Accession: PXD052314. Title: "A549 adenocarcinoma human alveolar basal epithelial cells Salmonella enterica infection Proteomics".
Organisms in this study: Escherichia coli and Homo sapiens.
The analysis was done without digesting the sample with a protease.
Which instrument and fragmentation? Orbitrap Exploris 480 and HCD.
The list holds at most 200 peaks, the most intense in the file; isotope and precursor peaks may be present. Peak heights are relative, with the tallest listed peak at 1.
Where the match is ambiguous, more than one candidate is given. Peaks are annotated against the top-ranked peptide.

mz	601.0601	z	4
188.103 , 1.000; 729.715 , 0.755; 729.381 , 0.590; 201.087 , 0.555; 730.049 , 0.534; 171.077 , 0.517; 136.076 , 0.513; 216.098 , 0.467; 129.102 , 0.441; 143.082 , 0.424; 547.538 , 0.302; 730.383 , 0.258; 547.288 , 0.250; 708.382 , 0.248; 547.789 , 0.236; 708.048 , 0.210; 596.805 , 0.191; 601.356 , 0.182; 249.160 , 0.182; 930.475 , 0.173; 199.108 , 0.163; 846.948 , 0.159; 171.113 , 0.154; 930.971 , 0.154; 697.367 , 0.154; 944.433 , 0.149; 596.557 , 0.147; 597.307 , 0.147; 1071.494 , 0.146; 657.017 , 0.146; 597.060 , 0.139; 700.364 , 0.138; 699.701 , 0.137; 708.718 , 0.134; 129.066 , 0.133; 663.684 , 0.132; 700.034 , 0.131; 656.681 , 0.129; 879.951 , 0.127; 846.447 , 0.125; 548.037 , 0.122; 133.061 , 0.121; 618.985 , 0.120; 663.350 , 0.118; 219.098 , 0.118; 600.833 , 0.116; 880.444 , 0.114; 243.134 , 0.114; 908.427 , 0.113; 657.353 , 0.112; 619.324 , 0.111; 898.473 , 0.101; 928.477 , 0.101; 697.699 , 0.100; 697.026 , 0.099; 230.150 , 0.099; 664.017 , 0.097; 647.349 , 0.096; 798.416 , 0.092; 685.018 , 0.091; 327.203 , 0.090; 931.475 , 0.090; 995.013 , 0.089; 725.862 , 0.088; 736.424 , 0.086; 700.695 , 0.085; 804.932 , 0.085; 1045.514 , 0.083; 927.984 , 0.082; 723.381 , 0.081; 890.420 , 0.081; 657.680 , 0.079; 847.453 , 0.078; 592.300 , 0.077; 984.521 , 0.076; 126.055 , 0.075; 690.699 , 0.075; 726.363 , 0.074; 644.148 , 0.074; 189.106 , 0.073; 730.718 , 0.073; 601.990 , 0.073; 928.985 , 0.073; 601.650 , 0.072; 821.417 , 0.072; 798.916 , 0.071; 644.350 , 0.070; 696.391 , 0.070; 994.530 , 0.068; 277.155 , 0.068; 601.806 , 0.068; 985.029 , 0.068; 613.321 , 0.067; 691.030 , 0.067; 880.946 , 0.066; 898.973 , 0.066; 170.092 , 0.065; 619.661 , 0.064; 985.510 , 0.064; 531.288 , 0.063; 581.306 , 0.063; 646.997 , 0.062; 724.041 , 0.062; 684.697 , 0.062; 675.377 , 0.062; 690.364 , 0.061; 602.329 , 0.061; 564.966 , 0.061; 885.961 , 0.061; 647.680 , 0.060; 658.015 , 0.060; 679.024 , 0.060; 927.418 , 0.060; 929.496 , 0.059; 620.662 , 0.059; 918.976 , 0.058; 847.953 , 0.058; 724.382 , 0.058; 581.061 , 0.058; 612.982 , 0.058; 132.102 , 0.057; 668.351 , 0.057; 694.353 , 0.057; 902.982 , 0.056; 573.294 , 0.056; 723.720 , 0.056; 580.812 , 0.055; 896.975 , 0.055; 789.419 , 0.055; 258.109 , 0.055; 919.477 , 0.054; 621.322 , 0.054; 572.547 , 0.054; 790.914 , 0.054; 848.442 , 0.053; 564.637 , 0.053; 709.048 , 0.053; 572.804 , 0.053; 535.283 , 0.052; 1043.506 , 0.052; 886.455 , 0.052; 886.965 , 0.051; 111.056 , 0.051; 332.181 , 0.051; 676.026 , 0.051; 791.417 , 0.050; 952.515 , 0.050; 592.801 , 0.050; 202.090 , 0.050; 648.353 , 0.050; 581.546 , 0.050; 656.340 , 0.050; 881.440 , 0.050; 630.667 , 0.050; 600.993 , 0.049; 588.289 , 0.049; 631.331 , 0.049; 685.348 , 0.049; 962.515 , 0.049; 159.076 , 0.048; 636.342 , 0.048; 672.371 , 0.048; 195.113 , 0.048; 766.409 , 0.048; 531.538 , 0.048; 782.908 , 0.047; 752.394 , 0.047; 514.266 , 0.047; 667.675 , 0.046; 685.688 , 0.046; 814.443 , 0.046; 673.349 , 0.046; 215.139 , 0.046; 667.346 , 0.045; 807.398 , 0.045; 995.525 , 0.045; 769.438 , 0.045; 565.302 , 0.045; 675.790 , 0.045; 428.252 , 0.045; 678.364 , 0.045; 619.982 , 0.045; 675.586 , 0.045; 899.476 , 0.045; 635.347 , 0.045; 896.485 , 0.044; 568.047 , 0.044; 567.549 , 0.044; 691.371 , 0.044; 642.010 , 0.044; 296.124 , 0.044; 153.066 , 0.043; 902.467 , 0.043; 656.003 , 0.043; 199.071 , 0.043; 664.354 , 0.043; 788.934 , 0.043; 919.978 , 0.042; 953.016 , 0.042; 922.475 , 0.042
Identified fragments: a2+ 188.103 | y20+++ isotope 729.715 | y20+++ 729.381 | y2-H2O+ 201.087 | y20+++ 2nd isotope 730.049 | immonium Y 136.076 | b2+ 216.098 | y20++++ isotope 547.538 | y20+++ 3rd isotope 730.383 | y20++++ 547.288 | y20++++ 2nd isotope 547.789 | precursor-NH3++++ 596.805 | y17++ 930.475 | y17++ isotope 930.971 | y19+++ isotope 697.367 | precursor-H2O++++ 596.557 | precursor-NH3++++ 2nd isotope 597.307 | precursor-NH3++++ isotope 597.060 | y18+++ isotope 663.684 | y16++ 879.951 | y20++++ 3rd isotope 548.037 | y18+++ 663.350 | y2+ 219.098 | y17-CH4SO++ 898.473 | y19+++ 2nd isotope 697.699 | y19+++ 697.026 | y18+++ 2nd isotope 664.017 | y15++ 798.416 | int(PTK) 327.203 | y17++ 2nd isotope 931.475 | y6+ 736.424 | a2+ isotope 189.106 | y15++ isotope 798.916 | y13++ 696.391 | y18++ 994.530 | y17-CH4SO++ isotope 898.973 | y18-H2O++ 985.510 | y16-CH4SO++ 847.953 | y15-H2O++ 789.419 | int(AAD) 258.109 | y21++++ 572.547 | y3+ 332.181 | y2-H2O+ isotope 202.090 | y18-CH4SO++ 962.515 | b18+++ 636.342 | int(TPTK) 428.252 | y17-CH4SO++ 2nd isotope 899.476 | b3-NH3+ 296.124 | b2-NH3+ 199.071 | y18+++ 3rd isotope 664.354 | y8+ 922.475
First choice: NTPTKTYGM(+15.99)GKGRAADLKYIEA
ID confidence: very high, 99%
Modified residues: oxidation on M9 | Precursor error: +0.2 ppm | Intensity explained: 43% | From protein: UDP-glucose 6-dehydrogenase (UGDH, O60701) | Precursor neutral mass: 2400.211 Da